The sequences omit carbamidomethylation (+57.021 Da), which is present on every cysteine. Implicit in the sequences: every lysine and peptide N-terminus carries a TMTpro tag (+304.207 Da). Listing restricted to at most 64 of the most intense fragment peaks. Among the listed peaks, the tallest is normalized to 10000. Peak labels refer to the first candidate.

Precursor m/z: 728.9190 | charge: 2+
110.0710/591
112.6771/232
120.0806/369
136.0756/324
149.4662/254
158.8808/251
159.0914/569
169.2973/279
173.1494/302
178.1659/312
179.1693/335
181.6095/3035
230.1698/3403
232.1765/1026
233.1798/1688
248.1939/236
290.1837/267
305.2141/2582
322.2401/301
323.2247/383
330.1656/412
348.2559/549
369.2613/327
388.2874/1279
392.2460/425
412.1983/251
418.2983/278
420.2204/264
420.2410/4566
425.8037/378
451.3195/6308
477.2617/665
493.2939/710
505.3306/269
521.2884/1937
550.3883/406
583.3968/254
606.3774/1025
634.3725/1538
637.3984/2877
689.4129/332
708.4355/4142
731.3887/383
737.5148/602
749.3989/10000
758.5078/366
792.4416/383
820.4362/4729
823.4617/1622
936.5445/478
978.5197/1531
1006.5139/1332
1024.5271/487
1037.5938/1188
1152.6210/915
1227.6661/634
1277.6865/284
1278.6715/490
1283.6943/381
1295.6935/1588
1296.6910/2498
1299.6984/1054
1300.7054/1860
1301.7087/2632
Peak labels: y1 +K (451.32), y2 +W (637.40), y3 +A (708.44), y4 +D (823.46), y5 +L (936.54), y6 +T (1037.59), b1 +D (420.24), b2 +T (521.29), b3 +L (634.37), b4 +D (749.40), b5 +A (820.44), b6 +W (1006.51), b4-18 (731.39), a1 (392.25), a2 (493.29), a3 (606.38), a5 (792.44), a6 (978.52), int. TLD (330.17), imm(W) (159.09), tag ion (305.21)
Candidate sequences:
  DTLDAWK - 0.99
Elemental formula: C54[13C]14H107N11[15N]4O19 | Calculated mass: 1455.8219 Da | Precursor mass error: +1.1 ppm | Matched intensity: 60% | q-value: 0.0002 | Observed mass: 1455.823 Da

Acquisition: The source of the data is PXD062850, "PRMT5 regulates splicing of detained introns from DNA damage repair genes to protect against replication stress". The sample derives from Homo sapiens. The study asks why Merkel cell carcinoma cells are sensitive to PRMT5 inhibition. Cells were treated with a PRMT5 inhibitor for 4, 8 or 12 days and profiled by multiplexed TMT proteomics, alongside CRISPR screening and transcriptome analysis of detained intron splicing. Conditions of this sample: material: Merkel cell carcinoma cells. The protease here was trypsin. Fragment spectra were generated by HCD and measured on Orbitrap Eclipse.